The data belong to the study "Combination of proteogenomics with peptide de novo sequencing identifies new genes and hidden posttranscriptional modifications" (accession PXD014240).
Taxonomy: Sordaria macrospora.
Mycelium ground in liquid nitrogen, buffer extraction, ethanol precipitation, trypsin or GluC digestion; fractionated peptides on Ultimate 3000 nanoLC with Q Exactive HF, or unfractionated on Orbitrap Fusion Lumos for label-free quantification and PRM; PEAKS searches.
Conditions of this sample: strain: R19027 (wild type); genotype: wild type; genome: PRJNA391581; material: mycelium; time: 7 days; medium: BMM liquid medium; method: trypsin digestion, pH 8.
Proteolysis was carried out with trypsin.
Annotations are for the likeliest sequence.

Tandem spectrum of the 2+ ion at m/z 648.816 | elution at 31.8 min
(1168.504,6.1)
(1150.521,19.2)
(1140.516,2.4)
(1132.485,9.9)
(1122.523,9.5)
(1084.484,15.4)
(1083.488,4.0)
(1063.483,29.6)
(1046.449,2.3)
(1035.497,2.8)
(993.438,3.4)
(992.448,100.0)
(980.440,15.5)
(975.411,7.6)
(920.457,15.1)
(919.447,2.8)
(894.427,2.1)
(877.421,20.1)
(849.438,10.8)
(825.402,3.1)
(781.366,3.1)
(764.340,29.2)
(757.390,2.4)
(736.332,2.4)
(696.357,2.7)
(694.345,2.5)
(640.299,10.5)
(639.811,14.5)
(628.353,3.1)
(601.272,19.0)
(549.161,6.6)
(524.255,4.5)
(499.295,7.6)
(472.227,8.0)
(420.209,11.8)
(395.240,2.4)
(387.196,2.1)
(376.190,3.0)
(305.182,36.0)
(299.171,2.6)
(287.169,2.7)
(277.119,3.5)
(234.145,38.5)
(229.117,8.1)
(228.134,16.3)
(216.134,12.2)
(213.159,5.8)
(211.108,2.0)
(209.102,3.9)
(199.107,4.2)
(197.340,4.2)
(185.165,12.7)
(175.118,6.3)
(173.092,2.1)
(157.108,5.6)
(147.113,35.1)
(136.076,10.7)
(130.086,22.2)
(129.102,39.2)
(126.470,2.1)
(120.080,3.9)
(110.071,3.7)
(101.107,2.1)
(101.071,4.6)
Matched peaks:
* 147.11 = y1
* 234.15 = y2
* 305.18 = y3
* 420.21 = y4
* 696.36 = y6
* 825.40 = y7
* 1140.52 = y9
* 472.23 = b3
* 601.27 = b4
* 764.34 = b5
* 877.42 = b6
* 992.45 = b7
* 1063.48 = b8
* 1150.52 = b9
* 129.10 = y1-H2O
* 130.09 = y1-NH3
* 216.13 = y2-H2O
* 287.17 = y3-H2O
* 1046.45 = b8-NH3
* 1122.52 = a9
* 639.81 = prec-H2O(2+)
* 640.30 = prec-NH3(2+)
* 229.12 = int. LD
* 101.11 = immonium K
* 136.08 = immonium Y
Plausible peptides:
1) RWEEYLDASK - very high
PTMs: none | Chemical formula: C58H85N15O19 | Calculated mass: 1295.6146 Da | Intensity explained: 69% | Cleavages seen: 8 of 9 | Order not fixed by the main ion series: W2-E3